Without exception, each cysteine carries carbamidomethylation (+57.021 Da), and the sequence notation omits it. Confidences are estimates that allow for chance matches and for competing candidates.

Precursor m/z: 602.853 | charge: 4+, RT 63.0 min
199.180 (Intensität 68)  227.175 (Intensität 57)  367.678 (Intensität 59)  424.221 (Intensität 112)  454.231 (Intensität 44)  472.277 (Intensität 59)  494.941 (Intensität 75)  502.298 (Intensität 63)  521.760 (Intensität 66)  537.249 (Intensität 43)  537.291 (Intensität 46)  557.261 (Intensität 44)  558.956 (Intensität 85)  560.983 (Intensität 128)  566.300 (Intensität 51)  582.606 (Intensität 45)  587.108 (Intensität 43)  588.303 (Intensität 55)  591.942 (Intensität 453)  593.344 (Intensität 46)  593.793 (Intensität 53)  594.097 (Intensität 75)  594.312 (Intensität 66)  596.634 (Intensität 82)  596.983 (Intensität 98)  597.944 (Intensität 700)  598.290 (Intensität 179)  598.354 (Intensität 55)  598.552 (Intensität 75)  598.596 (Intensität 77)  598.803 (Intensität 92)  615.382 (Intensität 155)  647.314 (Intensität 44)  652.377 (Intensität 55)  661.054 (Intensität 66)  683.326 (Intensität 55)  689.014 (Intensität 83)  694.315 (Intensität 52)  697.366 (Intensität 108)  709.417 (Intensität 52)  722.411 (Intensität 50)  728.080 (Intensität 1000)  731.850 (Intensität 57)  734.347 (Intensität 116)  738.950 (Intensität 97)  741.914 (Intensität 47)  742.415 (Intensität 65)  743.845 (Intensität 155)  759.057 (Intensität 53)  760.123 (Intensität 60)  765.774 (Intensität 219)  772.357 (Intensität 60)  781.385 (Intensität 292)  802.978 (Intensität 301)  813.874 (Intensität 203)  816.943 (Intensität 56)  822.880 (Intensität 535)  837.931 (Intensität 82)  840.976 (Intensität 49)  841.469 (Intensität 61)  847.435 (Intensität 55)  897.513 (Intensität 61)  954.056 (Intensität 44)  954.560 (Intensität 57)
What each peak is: a2 199.180; b2 227.175; y5 502.298; b15 3+ 560.983; precursor-H2O 4+ 598.354; precursor-NH3 4+ 598.596; y6 615.382; y12 2+ 652.377; y18 3+ 661.054; y20 3+ 728.080; y21 3+ 765.774; b15 2+ 840.976; b16 2+ 897.513; b17 2+ 954.056; b17 2+ isotope 954.560
Best hit: ILSNPPKEILNKM[+15.9949]VSIIKGQGL
Estimated probability: 90%
Elemental formula: C108H190N28O31S
Monoisotopic mass: 2407.3873 Da
Backbone bonds with an ion: 7 of 21
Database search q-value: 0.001
Protein match: Small ribosomal subunit protein uS2c (rps2, A0A218N8X3)
Species: Chlamydomonas reinhardtii
Measured neutral mass: 2407.383 Da
Order not shown by the fragments: S3-N4, P5-L10, N11-S15, K18-L22

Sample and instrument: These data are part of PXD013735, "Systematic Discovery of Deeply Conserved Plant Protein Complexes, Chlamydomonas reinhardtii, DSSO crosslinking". Sample from Chlamydomonas reinhardtii. The digestion used chymotrypsin. Instrument: Orbitrap Fusion Lumos, CID.